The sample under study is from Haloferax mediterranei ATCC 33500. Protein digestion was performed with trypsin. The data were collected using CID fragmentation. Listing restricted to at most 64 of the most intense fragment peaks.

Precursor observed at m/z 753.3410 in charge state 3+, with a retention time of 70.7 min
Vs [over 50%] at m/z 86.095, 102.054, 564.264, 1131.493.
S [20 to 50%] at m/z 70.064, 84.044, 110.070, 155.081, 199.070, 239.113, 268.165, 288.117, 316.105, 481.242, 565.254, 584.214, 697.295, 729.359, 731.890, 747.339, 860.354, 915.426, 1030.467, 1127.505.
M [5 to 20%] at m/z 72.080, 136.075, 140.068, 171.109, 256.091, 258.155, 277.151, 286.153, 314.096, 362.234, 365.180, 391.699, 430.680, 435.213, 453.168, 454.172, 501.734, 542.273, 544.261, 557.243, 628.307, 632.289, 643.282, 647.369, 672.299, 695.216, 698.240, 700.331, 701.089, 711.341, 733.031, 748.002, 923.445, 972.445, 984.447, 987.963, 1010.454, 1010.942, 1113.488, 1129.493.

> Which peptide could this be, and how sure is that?
HTIEFTADSEPGIYLMHC(+57.02)H (high, 99%)

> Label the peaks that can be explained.
70.064	imm P
84.044	imm E-H2O
86.095	imm L/I
102.054	imm E
110.070	imm H
136.075	imm Y
155.081	int(PG)
239.113	b2
268.165	int(PGI)
288.117	int(TAD)
316.105	y2
365.180	b6(2+)
391.699	b7-H2O(2+)
430.680	y6(2+)
453.168	y3
481.242	b4
501.734	b9(2+)
557.243	b10-H2O(2+)
564.264	y9(2+)
584.214	y4
628.307	b5
643.282	b12(2+)
672.299	y11(2+)
697.295	y5
711.341	b6-H2O
729.359	b6
747.339	prec-H2O(3+)
860.354	y6
915.426	b8
984.447	b9-H2O
1010.454	y17(2+)
1030.467	y8
1113.488	b10-H2O
1127.505	y9
1131.493	b10